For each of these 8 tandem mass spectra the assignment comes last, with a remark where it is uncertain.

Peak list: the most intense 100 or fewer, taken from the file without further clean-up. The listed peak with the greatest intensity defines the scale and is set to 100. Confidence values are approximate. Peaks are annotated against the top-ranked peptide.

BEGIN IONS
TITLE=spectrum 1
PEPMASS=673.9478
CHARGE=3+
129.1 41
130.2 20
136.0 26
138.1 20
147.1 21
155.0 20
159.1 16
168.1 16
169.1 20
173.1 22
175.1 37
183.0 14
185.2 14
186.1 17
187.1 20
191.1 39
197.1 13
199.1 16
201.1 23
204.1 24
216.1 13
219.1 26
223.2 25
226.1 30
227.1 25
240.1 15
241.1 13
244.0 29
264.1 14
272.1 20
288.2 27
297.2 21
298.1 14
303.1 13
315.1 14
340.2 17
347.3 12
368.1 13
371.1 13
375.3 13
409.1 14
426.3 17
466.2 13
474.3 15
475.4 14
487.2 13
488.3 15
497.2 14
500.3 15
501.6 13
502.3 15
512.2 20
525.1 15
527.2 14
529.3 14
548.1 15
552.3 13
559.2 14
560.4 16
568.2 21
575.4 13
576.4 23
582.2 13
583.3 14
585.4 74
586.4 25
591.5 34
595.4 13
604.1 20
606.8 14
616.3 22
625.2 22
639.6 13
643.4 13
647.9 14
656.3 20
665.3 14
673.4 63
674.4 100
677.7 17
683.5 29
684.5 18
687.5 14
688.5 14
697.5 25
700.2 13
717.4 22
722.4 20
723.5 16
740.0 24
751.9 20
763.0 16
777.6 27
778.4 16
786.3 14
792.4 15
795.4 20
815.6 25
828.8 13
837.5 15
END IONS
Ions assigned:
| m/z | ion |
|---|---|
| 173.1 | a2 |
| 175.1 | y1 |
| 201.1 | b2 |
| 288.2 | y2 |
| 297.2 | b3-H2O |
| 315.1 | b3 |
| 488.3 | y4 |
| 512.2 | y9 2+ |
| 585.4 | y5 |
| 586.4 | y5 isotope |
| 683.5 | y13-H3PO4 2+ |
| 722.4 | y6 |
| 837.5 | y7 |
Ranked matches:
- EANELSDS[+79.9663]AGEDHPAELR (uncertain)
- EANELS[+79.9663]DSAGEDHPAELR (uncertain)
The site of the modification is ambiguous.
Measured neutral mass: 2018.822 Da

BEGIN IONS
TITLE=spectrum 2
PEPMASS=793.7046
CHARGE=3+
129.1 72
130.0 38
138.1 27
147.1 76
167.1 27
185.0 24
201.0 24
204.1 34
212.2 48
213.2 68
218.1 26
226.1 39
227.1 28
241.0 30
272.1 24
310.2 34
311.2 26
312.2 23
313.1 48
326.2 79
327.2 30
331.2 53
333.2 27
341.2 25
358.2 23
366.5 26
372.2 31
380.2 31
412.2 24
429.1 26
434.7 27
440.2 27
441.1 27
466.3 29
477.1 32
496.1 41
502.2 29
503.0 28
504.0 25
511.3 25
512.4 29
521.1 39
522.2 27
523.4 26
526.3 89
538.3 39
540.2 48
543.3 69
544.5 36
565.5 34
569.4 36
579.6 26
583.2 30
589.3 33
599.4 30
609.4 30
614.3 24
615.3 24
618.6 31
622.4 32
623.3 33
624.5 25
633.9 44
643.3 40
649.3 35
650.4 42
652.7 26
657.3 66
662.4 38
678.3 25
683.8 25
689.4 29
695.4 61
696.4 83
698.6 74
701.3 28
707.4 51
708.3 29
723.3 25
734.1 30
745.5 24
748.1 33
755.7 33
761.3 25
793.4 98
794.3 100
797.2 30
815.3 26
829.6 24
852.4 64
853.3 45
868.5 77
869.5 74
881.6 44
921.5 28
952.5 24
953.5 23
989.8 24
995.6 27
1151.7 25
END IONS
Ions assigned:
| m/z | ion |
|---|---|
| 129.1 | y1-H2O |
| 147.1 | y1 |
| 201.0 | y2-NH3 |
| 218.1 | y2 |
| 226.1 | b2 |
| 272.1 | y5 2+ |
| 331.2 | y3 |
| 429.1 | y4-NH3 |
| 511.3 | b10-H3PO4 2+ |
| 540.2 | b5 or b11-H3PO4 2+ |
| 543.3 | y5 |
| 583.2 | b12-H3PO4 2+ |
| 657.3 | y6 |
| 683.8 | b19 3+ |
| 707.4 | b14-H3PO4 2+ |
| 761.3 | parent-H3PO4 3+ |
| 815.3 | b8 |
| 868.5 | y8 |
| 952.5 | b9 |
Ranked matches:
- KPNTVSTSHS[+79.9663]GSFTPNNPDLAK (uncertain)
- KPNTVSTSHSGSFT[+79.9663]PNNPDLAK (outside chance)
- KPNTVSTSHSGS[+79.9663]FTPNNPDLAK (outside chance)
The site of the modification is ambiguous.
Measured neutral mass: 2378.092 Da

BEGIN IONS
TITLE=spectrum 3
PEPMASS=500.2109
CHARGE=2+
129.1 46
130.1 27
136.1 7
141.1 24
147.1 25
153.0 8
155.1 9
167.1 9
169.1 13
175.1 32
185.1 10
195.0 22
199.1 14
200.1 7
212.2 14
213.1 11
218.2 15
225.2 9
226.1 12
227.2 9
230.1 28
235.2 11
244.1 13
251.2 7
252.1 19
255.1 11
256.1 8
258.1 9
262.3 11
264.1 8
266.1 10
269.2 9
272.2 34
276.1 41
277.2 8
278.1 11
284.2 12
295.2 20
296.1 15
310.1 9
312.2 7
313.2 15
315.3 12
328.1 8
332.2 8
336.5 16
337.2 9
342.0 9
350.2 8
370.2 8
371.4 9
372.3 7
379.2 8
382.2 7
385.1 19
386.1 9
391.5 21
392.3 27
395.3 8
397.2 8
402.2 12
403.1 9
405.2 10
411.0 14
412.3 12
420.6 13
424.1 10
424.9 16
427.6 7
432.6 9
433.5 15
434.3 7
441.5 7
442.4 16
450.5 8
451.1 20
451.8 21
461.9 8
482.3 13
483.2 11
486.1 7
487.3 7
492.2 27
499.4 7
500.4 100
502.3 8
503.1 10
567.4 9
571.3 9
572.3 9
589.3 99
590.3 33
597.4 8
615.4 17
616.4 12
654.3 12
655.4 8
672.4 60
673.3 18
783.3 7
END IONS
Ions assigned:
| m/z | ion |
|---|---|
| 175.1 | y1 |
| 212.2 | b2-H2O |
| 230.1 | b2 |
| 258.1 | y2-H2O |
| 276.1 | y2 |
| 313.2 | b3-H3PO4 |
| 405.2 | y3 |
| 492.2 | y4 |
| 571.3 | y5-H2O |
| 572.3 | y5-NH3 |
| 589.3 | y5 |
| 590.3 | y5 isotope |
| 672.4 | y6-H3PO4 |
| 673.3 | y6-H3PO4 isotope |
Ranked matches:
- TQT[+79.9663]PSETR (probable)
Formula: C36H63N12O19P; Theoretical neutral mass: 998.4070 Da; Intensity explained: 26%; Measured neutral mass: 998.407 Da

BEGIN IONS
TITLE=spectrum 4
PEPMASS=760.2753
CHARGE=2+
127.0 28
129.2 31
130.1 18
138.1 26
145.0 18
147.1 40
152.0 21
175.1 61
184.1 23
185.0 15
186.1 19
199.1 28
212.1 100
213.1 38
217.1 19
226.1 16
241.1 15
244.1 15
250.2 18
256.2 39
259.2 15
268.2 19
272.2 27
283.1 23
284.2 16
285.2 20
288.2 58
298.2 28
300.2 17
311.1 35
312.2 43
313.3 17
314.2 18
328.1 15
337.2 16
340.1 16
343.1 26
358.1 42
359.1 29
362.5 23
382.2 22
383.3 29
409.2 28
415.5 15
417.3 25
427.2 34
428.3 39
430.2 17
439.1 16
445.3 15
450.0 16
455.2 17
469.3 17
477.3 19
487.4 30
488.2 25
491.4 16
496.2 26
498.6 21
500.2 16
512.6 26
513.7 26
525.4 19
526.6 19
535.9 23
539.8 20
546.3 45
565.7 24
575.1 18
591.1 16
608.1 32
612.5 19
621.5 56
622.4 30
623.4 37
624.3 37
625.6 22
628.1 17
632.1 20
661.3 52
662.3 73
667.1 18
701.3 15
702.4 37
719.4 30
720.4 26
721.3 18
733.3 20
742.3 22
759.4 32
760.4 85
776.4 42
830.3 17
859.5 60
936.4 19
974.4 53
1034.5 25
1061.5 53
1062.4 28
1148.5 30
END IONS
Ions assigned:
| m/z | ion |
|---|---|
| 127.0 | b2-H2O |
| 145.0 | b2 |
| 175.1 | y1 |
| 288.2 | y2 |
| 343.1 | b4-H2O |
| 417.3 | y3 |
| 430.2 | b5-H3PO4 |
| 500.2 | a5 |
| 546.3 | y4 |
| 661.3 | y5 |
| 776.4 | y6 |
| 1061.5 | y9-H3PO4 |
| 1062.4 | y9-H3PO4 isotope |
| 1148.5 | y10-H3PO4 |
Ranked matches:
- GSESS[+79.9663]DTDDEELR (uncertain)
- GSES[+79.9663]SDTDDEELR (outside chance)
- GSESSDT[+79.9663]DDEELR (outside chance)
- GS[+79.9663]ESSDTDDEELR (outside chance)
The site of the modification is ambiguous.
Measured neutral mass: 1518.536 Da

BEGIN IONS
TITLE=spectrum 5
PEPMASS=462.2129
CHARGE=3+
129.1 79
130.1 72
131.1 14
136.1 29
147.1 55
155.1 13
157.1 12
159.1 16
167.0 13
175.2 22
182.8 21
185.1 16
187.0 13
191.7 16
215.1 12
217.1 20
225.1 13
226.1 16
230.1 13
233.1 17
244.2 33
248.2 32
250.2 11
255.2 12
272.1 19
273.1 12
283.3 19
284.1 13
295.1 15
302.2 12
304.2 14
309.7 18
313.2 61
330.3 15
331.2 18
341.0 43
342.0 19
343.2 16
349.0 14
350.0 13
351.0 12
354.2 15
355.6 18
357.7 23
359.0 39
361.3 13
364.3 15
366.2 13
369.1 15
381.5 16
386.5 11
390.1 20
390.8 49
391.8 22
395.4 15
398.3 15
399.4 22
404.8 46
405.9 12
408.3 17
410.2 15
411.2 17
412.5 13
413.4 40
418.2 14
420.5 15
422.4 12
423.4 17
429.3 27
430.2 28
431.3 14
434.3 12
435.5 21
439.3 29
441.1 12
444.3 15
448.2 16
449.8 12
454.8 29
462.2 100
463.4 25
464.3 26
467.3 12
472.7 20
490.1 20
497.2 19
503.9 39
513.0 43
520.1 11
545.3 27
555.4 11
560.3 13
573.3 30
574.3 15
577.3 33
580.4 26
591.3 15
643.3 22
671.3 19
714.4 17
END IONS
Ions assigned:
| m/z | ion |
|---|---|
| 129.1 | a1 or y1-H2O |
| 136.1 | imm Y |
| 147.1 | y1 |
| 244.2 | b2 |
| 248.2 | y2 |
| 313.2 | b3-H3PO4 |
| 361.3 | y3 |
| 404.8 | b6 2+ |
| 411.2 | b3 |
| 439.3 | y7 2+ |
| 448.2 | b7 2+ |
| 513.0 | b8 2+ |
| 577.3 | y5 |
| 671.3 | b5 |
| 714.4 | y6 |
Ranked matches:
- RSS[+79.9663]PYHSELTK (favoured)
- RS[+79.9663]SPYHSELTK (outside chance)
The site of the modification is ambiguous.
Measured neutral mass: 1383.617 Da

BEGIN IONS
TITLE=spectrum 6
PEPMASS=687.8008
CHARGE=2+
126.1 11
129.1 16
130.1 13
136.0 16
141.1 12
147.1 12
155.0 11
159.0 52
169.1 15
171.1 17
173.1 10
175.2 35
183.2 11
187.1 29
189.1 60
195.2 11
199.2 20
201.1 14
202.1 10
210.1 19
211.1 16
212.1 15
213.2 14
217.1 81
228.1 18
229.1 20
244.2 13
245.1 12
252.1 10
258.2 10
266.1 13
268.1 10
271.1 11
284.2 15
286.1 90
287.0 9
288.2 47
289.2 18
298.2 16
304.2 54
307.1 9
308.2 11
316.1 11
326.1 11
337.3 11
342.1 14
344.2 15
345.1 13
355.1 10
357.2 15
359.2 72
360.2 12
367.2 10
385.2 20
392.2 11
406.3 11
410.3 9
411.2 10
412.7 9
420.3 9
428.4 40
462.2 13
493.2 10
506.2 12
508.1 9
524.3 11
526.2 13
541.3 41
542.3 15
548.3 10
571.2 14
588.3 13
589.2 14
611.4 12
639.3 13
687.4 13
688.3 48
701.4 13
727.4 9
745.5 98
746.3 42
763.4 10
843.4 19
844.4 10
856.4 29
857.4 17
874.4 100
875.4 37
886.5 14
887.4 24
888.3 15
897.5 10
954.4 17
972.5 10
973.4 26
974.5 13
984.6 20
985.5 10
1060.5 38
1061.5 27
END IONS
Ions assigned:
| m/z | ion |
|---|---|
| 175.2 | y1 |
| 189.1 | a2 |
| 199.2 | b2-H2O |
| 217.1 | b2 |
| 286.1 | b3-H2O |
| 304.2 | b3 |
| 359.2 | y3 |
| 360.2 | y3 isotope |
| 385.2 | b4-H2O |
| 428.4 | y4-H3PO4 |
| 526.2 | y4 |
| 541.3 | y5-H3PO4 |
| 542.3 | y5-H3PO4 isotope |
| 589.2 | b6 |
| 639.3 | y5 |
| 745.5 | y7-H3PO4 |
| 746.3 | y7-H3PO4 isotope |
| 843.4 | y7 |
| 844.4 | y7 isotope |
| 874.4 | y8-H3PO4 |
| 875.4 | y8-H3PO4 isotope |
| 972.5 | y8 |
| 973.4 | y9-H3PO4 |
| 974.5 | y9-H3PO4 isotope |
| 1060.5 | y10-H3PO4 |
| 1061.5 | y10-H3PO4 isotope |
Ranked matches:
- SESVEGFLS[+79.9663]PSR (secure)
Formula: C55H88N15O24P; Theoretical neutral mass: 1373.5864 Da; Intensity explained: 48%; Measured neutral mass: 1373.587 Da

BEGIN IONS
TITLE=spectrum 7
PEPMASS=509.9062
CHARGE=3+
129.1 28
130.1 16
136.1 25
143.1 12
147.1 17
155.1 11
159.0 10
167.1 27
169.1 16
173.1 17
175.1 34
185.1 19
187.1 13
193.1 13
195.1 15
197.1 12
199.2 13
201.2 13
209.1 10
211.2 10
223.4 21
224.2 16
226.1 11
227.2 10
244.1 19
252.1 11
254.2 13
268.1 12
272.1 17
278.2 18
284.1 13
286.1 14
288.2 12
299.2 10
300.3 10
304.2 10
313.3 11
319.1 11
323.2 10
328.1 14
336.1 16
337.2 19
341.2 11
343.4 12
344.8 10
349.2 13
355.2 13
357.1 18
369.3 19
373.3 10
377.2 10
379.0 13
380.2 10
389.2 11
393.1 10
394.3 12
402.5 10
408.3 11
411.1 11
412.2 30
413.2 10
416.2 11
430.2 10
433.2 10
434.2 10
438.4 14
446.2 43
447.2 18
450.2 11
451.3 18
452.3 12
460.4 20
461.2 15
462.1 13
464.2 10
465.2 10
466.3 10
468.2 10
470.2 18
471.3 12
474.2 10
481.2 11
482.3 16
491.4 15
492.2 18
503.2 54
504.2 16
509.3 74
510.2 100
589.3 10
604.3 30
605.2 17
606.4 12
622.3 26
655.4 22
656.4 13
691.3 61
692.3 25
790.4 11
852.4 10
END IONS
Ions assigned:
| m/z | ion |
|---|---|
| 155.1 | b2-H2O |
| 173.1 | b2 |
| 175.1 | y1 |
| 349.2 | y3 |
| 446.2 | y4 |
| 464.2 | b10-H3PO4 2+ |
| 503.2 | y5 |
| 504.2 | y5 isotope |
| 604.3 | y6 |
| 691.3 | y7 |
| 692.3 | y7 isotope |
| 790.4 | y8 |
Ranked matches:
- ATS[+79.9663]PSTLVSTGPSSR (uncertain)
- ATSPS[+79.9663]TLVSTGPSSR (outside chance)
- ATSPST[+79.9663]LVSTGPSSR (outside chance)
The site of the modification is ambiguous.
Measured neutral mass: 1526.697 Da

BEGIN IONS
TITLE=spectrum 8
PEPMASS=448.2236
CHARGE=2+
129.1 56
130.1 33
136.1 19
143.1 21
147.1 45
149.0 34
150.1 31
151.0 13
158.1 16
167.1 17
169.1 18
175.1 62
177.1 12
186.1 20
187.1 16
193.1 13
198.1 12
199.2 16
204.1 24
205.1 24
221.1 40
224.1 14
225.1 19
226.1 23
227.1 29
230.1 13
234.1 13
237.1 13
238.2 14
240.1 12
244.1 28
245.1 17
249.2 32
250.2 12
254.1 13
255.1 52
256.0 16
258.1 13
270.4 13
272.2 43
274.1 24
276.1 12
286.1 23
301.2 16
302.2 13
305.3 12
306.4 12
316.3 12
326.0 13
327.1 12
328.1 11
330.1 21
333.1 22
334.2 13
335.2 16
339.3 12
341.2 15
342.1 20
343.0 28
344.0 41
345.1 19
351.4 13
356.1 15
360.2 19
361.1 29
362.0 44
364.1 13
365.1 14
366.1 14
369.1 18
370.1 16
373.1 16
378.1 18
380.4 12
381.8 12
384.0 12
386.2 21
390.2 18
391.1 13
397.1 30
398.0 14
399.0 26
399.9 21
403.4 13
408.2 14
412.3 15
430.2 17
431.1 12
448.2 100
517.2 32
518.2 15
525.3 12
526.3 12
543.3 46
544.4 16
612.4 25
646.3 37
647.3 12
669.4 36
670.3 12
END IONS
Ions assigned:
| m/z | ion |
|---|---|
| 158.1 | a2 or y1-NH3 |
| 169.1 | b2-NH3 |
| 175.1 | y1 |
| 186.1 | b2 |
| 255.1 | b3-H3PO4 |
| 272.2 | y5 2+ |
| 276.1 | y2 |
| 333.1 | y3 |
| 399.0 | parent-H3PO4 2+ |
| 430.2 | y4 |
| 543.3 | y5 |
| 544.4 | y5 isotope |
| 612.4 | y6-H3PO4 |
| 669.4 | y7-H3PO4 |
| 670.3 | y7-H3PO4 isotope |
Ranked matches:
- KGS[+79.9663]LPGTR (secure)
Formula: C34H63N12O14P; Theoretical neutral mass: 894.4324 Da; Intensity explained: 20%; Measured neutral mass: 894.433 Da

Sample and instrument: organism=Mus musculus. Measured on Orbitrap Fusion Lumos. Fragment masses are of low resolution, good to about 0.5 m/z.